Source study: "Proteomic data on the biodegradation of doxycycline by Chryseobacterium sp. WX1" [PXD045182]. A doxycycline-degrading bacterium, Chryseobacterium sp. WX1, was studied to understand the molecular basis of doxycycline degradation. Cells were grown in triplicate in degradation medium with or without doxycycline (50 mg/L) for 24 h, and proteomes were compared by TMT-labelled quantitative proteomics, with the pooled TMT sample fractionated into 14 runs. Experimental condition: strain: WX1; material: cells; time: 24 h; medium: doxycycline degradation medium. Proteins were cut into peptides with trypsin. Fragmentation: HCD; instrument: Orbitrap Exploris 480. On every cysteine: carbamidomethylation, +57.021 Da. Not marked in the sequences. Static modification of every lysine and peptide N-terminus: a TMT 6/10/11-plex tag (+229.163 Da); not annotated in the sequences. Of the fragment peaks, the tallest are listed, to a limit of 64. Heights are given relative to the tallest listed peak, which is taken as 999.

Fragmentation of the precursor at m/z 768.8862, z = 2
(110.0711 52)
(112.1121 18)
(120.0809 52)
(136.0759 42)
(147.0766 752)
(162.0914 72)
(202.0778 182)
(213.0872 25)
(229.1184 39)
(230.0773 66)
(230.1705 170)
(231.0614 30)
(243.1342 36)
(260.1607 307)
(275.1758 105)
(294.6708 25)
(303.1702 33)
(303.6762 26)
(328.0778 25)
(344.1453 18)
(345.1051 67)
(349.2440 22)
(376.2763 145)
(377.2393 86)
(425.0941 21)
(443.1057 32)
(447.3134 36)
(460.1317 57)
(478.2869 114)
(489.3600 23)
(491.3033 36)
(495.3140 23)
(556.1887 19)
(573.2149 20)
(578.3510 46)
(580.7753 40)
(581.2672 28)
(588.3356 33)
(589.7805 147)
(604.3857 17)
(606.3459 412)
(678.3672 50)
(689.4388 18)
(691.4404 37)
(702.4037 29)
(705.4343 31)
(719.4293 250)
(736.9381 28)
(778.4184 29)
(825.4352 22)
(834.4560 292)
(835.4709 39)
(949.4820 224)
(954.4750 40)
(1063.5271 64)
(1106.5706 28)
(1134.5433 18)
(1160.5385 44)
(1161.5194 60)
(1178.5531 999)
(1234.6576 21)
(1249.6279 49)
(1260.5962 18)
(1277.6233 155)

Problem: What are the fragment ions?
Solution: {"y(1)": 147.0766, "y(2)": 260.1607, "y(10)": 1160.5385, "b(1)": 377.2393, "b(2)": 478.2869, "b(3)": 606.3459, "b(4)": 719.4293, "b(5)": 834.4560, "b(6)": 949.4820, "b(7)": 1063.5271, "b(8)": 1178.5531, "b(9)": 1277.6233, "y(2)-NH3": 243.1342, "b(3)-H2O": 588.3356, "b(4)-NH3": 702.4037, "b(8)-NH3": 1161.5194, "b(9)-NH3": 1260.5962, "a(1)": 349.2440, "a(3)": 578.3510, "a(9)": 1249.6279, "int. LD": 229.1184, "int. DN": 230.0773, "int. DD": 231.0614, "int. LDD": 344.1453, "int. DDN": 345.1051, "int. DDND": 460.1317, "imm(F)": 120.0809, "intact tag": 230.1705}

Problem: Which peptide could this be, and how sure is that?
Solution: FTQLDDNDVIQ
Reliability: high

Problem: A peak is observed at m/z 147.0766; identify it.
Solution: The m/z 147.0766 peak is y(1), meaning the last residue (Q), charge 1+.

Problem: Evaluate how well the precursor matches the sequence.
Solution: Taking 768.8908 as the calculated m/z, the error equals -6.0 ppm.